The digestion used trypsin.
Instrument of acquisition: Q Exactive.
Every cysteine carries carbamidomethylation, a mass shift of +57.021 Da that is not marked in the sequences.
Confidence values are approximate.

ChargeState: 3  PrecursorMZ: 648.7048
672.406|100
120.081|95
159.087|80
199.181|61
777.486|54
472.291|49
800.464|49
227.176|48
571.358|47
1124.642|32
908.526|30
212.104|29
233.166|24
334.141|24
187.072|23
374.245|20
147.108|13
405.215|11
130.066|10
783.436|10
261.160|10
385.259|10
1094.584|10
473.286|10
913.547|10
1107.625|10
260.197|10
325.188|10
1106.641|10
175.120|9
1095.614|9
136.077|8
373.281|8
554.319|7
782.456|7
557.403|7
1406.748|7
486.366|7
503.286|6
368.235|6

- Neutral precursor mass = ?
  It comes to 1943.093 Da, via (m/z − 1.00728) × 3.

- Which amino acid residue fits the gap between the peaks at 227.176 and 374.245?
  They sit 147.069 apart, and that matches phenylalanine (F) (residue mass 147.068).

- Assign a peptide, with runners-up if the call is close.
  IIFLEGFPNLQTVSPLR, 0.99

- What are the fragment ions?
  175.120: y1 +R
385.259: y3 +PL
472.291: y4 +S
571.358: y5 +V
672.406: y6 +T
800.464: y7 +Q
913.547: y8 +L
1124.642: y10 +PN
227.176: b2 +II
374.245: b3 +F
368.235: y3-NH3
782.456: y7-H2O
783.436: y7-NH3
1106.641: y10-H2O
1107.625: y10-NH3
199.181: a2
187.072: int(EG)
212.104: int(PN)
233.166: int(IF-CO)
261.160: int(IF)
325.188: int(PNL)
334.141: int(EGF)
503.286: int(IFLE)
120.081: imm(F)

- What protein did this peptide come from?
  Bacterioferritin (bfr, F8WJU0), residues 62 to 78.